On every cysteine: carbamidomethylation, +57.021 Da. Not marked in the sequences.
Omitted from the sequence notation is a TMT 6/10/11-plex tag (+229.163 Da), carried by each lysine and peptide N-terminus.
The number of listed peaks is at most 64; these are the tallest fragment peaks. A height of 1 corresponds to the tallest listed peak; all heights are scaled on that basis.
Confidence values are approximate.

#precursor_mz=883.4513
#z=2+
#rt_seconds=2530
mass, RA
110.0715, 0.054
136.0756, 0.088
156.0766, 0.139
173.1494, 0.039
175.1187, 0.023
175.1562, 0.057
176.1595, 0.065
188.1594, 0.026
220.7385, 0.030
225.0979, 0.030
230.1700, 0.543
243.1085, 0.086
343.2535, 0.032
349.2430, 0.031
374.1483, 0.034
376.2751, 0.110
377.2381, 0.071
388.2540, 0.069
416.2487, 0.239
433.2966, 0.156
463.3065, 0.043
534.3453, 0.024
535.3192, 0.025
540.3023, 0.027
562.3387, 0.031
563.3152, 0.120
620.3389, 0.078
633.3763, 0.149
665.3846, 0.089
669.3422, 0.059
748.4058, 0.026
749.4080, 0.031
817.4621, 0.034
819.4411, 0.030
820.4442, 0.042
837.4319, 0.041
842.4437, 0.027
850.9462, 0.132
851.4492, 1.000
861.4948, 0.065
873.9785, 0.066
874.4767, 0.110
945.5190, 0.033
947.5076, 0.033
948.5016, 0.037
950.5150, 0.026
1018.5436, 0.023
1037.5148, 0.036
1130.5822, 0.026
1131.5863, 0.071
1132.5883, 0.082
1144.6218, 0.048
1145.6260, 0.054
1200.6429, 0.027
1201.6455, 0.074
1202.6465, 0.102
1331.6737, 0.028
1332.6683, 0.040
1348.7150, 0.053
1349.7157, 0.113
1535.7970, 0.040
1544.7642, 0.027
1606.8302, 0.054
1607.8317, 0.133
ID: FYEM[+15.9949]LGDMASK (probable)
Mass error: +2.7 ppm | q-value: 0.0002 | Source protein: ATP synthase gamma chain (atpG, A0A6P1ZK43) | Location: 49-59 | Precursor neutral mass: 1764.888 Da
Annotated peaks: 851.45 (p-CH4SO++) | 230.17 (tag ion) | 376.28 (y1) | 665.38 (y4) | 136.08 (Y immonium) | 377.24 (b1) | 669.34 (b3) | 463.31 (y2) | 837.43 (y6) | 1037.51 (b7-CH4SO) | 349.24 (a1) | 540.30 (b2) | 950.52 (y7) | 534.35 (y3)

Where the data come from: Taxonomy: Oceanidesulfovibrio marinus. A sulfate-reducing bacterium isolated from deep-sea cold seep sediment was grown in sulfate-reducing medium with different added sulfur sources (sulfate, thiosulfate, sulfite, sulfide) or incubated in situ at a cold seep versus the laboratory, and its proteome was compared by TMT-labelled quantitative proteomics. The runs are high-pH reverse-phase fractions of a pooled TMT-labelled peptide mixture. The sample: run type: fraction series; strain: CS1; material: cells. Proteolysis: trypsin. Tandem mass spectra were obtained on Q Exactive Plus by means of HCD fragmentation.